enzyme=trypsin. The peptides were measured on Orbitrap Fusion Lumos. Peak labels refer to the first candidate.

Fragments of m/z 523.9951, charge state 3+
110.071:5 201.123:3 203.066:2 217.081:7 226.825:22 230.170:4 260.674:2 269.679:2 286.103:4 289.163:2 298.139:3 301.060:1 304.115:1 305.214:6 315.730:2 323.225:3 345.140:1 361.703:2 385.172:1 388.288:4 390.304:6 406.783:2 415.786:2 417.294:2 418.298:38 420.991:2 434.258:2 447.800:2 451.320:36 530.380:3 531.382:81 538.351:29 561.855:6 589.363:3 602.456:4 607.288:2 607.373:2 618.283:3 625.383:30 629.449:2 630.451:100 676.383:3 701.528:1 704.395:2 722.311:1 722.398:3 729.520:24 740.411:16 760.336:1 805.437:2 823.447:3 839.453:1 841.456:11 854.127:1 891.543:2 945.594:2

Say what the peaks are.
- 451.320: y1 +K(tmtpro)
- 538.351: y2 +S
- 269.679: y2^2
- 625.383: y3 +S
- 740.411: y4 +D
- 841.456: y5 +T
- 418.298: b1 +(tmtpro)-I
- 531.382: b2 +I
- 630.451: b3 +V
- 729.520: b4 +V
- 945.594: b6 +TD
- 260.674: y2-18^2
- 607.373: y3-18
- 722.398: y4-18
- 361.703: y4-18^2
- 823.447: y5-18
- 390.304: a1
- 602.456: a3
- 701.528: a4
- 201.123: int VT
- 203.066: int DS
- 217.081: int TD
- 286.103: int TDS-18
- 304.115: int TDS
- 305.214: cleaved tag

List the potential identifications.
  (tmtpro)-IIVVTDSSK(tmtpro) - 99%

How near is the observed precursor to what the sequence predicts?
m/z calculated: 523.9951. Resulting error: 0.0 ppm.

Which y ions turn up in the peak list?
y1, y2, y3, y4 and y5.

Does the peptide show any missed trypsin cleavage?
No, none.

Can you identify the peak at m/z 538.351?
The m/z 538.351 peak is y2, meaning the last 2 residues (SK), charge 1+.